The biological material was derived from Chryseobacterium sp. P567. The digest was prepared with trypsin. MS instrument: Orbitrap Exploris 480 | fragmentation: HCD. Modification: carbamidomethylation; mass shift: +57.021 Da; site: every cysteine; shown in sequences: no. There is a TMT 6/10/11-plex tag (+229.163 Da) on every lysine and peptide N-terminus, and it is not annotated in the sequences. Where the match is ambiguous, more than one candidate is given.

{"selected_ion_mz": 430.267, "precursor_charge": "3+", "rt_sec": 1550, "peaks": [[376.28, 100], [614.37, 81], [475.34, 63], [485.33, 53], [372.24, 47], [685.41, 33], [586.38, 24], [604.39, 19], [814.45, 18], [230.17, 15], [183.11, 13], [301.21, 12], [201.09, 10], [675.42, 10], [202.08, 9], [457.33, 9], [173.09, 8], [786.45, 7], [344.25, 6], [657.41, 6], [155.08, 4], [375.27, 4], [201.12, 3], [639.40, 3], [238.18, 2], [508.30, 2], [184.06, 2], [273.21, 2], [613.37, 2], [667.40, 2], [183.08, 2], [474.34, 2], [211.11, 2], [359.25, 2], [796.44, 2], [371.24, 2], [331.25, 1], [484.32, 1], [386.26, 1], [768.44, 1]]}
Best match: AALEAEVK
Chance of being right: 99%
Runners-up: -
Theoretical neutral mass: 1287.7804 Da
Matched intensity: 91%
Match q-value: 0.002
Neutral mass: 1287.779 Da
Order not shown by the fragments: none
Identified fragments:
  376.28 y1
  614.37 b4
  475.34 y2
  485.33 b3
  372.24 b2
  685.41 b5
  586.38 y3-H2O
  604.39 y3
  814.45 b6
  230.17 cleaved tag
  301.21 b1
  201.09 int(EA)
  675.42 y4
  457.33 a3
  173.09 int(EA-CO)
  786.45 y5-H2O
  344.25 a2
  657.41 y4-H2O
  238.18 y2++
  273.21 a1
  667.40 b5-H2O
  183.08 int(EA-H2O)
  359.25 y1-NH3
  796.44 b6-H2O